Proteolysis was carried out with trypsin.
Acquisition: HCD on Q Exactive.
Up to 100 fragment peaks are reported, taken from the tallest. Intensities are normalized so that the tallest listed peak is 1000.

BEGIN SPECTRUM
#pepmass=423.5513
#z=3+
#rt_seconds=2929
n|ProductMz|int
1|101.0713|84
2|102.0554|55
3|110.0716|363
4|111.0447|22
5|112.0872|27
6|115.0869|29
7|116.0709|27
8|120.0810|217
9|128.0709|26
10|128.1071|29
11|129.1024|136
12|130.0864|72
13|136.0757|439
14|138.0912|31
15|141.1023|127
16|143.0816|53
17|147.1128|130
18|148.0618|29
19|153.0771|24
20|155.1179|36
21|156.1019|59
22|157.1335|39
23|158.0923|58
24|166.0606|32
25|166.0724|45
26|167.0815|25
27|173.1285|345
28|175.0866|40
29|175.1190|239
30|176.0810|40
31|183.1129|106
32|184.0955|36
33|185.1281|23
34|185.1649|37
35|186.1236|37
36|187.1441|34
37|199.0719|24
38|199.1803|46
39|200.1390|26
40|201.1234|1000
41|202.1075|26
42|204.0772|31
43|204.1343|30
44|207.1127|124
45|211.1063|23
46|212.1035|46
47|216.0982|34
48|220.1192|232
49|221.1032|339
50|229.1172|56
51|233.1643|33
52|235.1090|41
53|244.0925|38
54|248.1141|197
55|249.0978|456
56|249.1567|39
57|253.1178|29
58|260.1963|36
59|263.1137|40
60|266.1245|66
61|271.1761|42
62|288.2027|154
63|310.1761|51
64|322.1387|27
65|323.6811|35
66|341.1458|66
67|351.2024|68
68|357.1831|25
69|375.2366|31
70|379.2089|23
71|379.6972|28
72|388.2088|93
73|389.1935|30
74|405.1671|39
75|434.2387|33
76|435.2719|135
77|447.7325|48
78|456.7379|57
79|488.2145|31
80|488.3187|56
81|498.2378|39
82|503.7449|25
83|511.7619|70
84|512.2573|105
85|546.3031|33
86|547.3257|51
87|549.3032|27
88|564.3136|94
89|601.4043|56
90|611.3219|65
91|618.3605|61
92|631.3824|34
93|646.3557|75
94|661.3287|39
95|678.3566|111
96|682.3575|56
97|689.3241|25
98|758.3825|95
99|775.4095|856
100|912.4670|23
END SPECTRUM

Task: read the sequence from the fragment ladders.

The precursor appears at m/z 423.5513 with charge 3+; its neutral mass is 1267.632 Da.

y series | from C-terminus | start H2O + H+ (19.018):
y1 175.1190: +156.1012 = R
y2 288.2027: +113.0837 = L/I
y3 435.2719: +147.0692 = F
y4 564.3136: +129.0417 = E
y5 678.3566: +114.0430 = N
y6 775.4095: +97.0529 = P
y7 912.4670: +137.0575 = H
Remainder from the last y ion to MH+: 356.17 = an unresolved gap

Together the steps give [356.17 Da]HPNEFLR, with each open stretch written as its mass. Leu and Ile weigh the same, so both are written L.

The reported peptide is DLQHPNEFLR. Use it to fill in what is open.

356.17 = DLQ (calculated 356.170)
Whole peptide: calculated 1267.631 Da, measured 1267.632.

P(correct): 99%
Peaks accounted for: imm. Q (101.0713) | imm. E (102.0554) | imm. H (110.0716) | imm. R-NH3 (112.0872) | imm. F (120.0810) | y1-NH3 (158.0923) | y1 (175.1190) | a2 (201.1234) | b2-H2O (211.1063) | int. PN (212.1035) | int. NE-CO (216.0982) | b2 (229.1172) | int. NE (244.0925) | int. QH (266.1245) | y2-NH3 (271.1761) | y2 (288.2027) | int. PNE (341.1458) | int. LQH (379.2089) | y6-NH3^2 (379.6972) | y6^2 (388.2088) | y3 (435.2719) | y7-H2O^2 (447.7325) | y7^2 (456.7379) | int. PNEF (488.2145) | y8-H2O^2 (511.7619) | y8-NH3^2 (512.2573) | y4-H2O (546.3031) | y4 (564.3136) | y5-NH3 (661.3287) | y5 (678.3566) | y6-NH3 (758.3825) | y6 (775.4095) | y7 (912.4670)